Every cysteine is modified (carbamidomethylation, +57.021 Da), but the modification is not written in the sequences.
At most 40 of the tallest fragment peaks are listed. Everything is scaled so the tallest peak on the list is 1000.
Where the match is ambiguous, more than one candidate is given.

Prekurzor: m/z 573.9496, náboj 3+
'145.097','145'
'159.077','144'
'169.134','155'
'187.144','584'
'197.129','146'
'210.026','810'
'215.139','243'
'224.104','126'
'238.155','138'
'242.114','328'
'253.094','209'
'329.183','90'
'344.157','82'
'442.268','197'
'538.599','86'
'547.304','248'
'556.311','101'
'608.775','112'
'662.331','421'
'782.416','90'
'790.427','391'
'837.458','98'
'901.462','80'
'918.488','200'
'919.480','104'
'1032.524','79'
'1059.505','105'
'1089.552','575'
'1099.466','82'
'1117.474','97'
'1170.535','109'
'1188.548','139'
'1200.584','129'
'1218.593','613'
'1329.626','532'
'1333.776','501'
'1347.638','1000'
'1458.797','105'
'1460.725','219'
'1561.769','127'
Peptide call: ASTIEEGNQKDRCVL (0.99)
Chemical formula: C69H118N22O27S
Cleavages seen: 10 of 14
Explained peaks: 159.077 [b2], 187.144 [internal TI-CO], 197.129 [internal TI-H2O], 215.139 [internal TI], 242.114 [b3-H2O], 547.304 [y4], 662.331 [y5], 790.427 [y6], 901.462 [y7-NH3], 918.488 [y7], 1032.524 [y8], 1089.552 [y9], 1200.584 [y10-H2O], 1218.593 [y10], 1347.638 [y11], 1460.725 [y12], 1561.769 [y13]

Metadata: The sample was prepared from Caenorhabditis elegans. Recorded for this sample: strain: syp-4::ha(ie29); gfp::cosa-1(meIs8); genotype: HA-tagged SYP-4, GFP-tagged COSA-1; material: meiotic nuclei from germline; time: young adult (48 hours after L1); medium: peptone-enriched nematode growth medium with E. coli OP50; treatment: bait: anti-HA antibody (SYP-4::HA); extract: anti-HA immunoprecipitation, in-gel digestion. Cleavage enzyme: chymotrypsin.